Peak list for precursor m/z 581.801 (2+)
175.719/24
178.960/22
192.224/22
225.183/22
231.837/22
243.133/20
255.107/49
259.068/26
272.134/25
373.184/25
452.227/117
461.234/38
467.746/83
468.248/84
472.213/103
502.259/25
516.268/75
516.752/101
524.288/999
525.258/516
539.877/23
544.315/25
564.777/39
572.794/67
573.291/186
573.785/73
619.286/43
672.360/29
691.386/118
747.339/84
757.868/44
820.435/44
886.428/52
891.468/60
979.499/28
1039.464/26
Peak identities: [(243.133, "y2-17"), (255.107, "b2-17"), (272.134, "b2"), (452.227, "b7^2+"), (472.213, "b4"), (524.288, "y8^2+"), (544.315, "y4"), (572.794, "precursor-18^2+"), (573.291, "precursor-17^2+"), (619.286, "b5"), (691.386, "y5"), (747.339, "b6"), (820.435, "y6"), (886.428, "b7-17"), (891.468, "y7")]
Sequence: DRAEFQRQL, 0.99
Theoretical neutral mass: 1161.5891 Da

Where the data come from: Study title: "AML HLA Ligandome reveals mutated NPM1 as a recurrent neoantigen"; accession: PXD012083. Taxon: Homo sapiens. Experimental condition: material: peripheral blood mononuclear cells; clinical group: acute myeloid leukemia; extract: HLA-bound peptides (immunoprecipitation). Measurement was carried out with no protease digestion. The peptide ions were fragmented by CID.